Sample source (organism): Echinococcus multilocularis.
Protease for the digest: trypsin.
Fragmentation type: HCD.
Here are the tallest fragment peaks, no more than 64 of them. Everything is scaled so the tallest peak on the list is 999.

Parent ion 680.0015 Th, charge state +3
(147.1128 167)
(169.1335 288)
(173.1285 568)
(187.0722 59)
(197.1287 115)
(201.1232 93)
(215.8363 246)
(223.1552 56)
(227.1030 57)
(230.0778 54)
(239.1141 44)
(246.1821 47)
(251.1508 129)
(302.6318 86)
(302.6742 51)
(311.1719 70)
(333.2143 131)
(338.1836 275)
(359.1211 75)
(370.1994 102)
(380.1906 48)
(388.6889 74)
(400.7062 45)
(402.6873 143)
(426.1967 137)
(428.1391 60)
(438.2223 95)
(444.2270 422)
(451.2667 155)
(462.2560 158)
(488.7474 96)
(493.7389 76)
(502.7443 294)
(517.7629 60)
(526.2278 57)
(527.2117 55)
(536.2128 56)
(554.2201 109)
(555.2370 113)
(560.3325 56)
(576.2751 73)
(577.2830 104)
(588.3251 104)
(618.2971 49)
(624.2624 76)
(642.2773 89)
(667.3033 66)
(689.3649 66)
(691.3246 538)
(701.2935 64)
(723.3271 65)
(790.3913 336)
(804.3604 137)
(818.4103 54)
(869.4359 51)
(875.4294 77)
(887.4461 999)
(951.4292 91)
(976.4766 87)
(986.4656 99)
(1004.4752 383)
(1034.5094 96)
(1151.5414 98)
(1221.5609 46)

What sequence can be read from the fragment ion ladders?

For the precursor at m/z 680.0015 in charge state 3+, the neutral mass is 2036.983 Da.

y ions in order from the C-terminus, measured from water plus a proton (19.018):
y1 147.1128: +128.0950 = K
y2 246.1821: +99.0693 = V
y3 333.2143: +87.0322 = S
y4 462.2560: +129.0417 = E
y5 577.2830: +115.0270 = D
y6 691.3246: +114.0416 = N
y7 790.3913: +99.0667 = V
y8 887.4461: +97.0548 = P
y9 1034.5094: +147.0633 = F
MH+ - last y ion: 1003.48 = a stretch that the mass alone does not identify

In the b series, reading runs from the N-terminus and begins at a proton (1.007):
b2 201.1232: +200.1159 = perhaps L/I + S, or T + V (order unknown)
b3 338.1836: +137.0604 = H
b4 451.2667: +113.0831 = L/I
b5 588.3251: +137.0584 = H
b6 689.3649: +101.0398 = T
b7 818.4103: +129.0454 = E
b8 875.4294: +57.0191 = G
b9 1004.4752: +129.0458 = E
b10 1151.5414: +147.0662 = F

Sequence with mass gaps: [200.1159 Da]HLHTEGEFPVNDESVK. Read L as L or I.

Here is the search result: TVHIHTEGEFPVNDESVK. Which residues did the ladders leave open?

200.1159: TV, 200.116 by calculation
Total: 2036.980 Da calculated, 2036.983 Da from the precursor.

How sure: 99%
Labelled peaks:
147.1128,y1 +K
246.1821,y2 +V
333.2143,y3 +S
462.2560,y4 +E
577.2830,y5 +D
691.3246,y6 +N
790.3913,y7 +V
887.4461,y8 +P
444.2270,y8^2+
1034.5094,y9 +F
517.7629,y9^2+
201.1232,b2 +TV
338.1836,b3 +H
451.2667,b4 +I
588.3251,b5 +H
689.3649,b6 +T
818.4103,b7 +E
875.4294,b8 +G
438.2223,b8^2+
1004.4752,b9 +E
502.7443,b9^2+
1151.5414,b10 +F
576.2751,b10^2+
869.4359,y8-H2O
400.7062,b7-H2O^2+
986.4656,b9-H2O
493.7389,b9-H2O^2+
173.1285,a2
560.3325,a5
169.1335,int(PV-CO)
187.0722,int(EG)
197.1287,int(PV)
223.1552,int(HI-CO)
230.0778,int(ND)
239.1141,int(HT)
251.1508,int(HI)
311.1719,int(PVN)
359.1211,int(NDE)
426.1967,int(PVND)
555.2370,int(PVNDE)
642.2773,int(PVNDES)